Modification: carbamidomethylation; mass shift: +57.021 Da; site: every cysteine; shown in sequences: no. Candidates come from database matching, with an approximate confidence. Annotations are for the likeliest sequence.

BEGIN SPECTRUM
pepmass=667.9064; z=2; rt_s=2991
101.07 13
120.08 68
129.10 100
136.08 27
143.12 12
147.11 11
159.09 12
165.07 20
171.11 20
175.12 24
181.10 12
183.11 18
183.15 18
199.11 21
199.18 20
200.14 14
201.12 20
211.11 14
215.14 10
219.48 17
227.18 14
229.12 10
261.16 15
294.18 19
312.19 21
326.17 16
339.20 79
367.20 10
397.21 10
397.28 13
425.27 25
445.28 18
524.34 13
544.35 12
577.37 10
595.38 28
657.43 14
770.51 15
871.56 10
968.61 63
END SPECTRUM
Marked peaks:
147.11 → y1
261.16 → y2
445.28 → y4
544.35 → y5
657.43 → y6
770.51 → y7
871.56 → y8
968.61 → y9
211.11 → b2
367.20 → b4
129.10 → y1-H2O
183.11 → a2
339.20 → a4
294.18 → int. PTI-H2O
312.19 → int. PTI
397.28 → int. ILVA
425.27 → int. PTIL
524.34 → int. PTILV
595.38 → int. PTILVA
101.07 → imm Q
First choice: [-17.0265]-QVGVPTILVALNK [confident]
Mods: cyclisation to pyroglutamate on the N-terminus
Molecular formula: C62H107N15O17
Calculated monoisotopic mass: 1333.7969 Da
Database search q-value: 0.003
Neutral mass: 1333.798 Da

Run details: Recorded for this sample: organism: Homo sapiens; material: ancient dental calculus; protein fraction: insoluble (GuHCl). Protease: trypsin.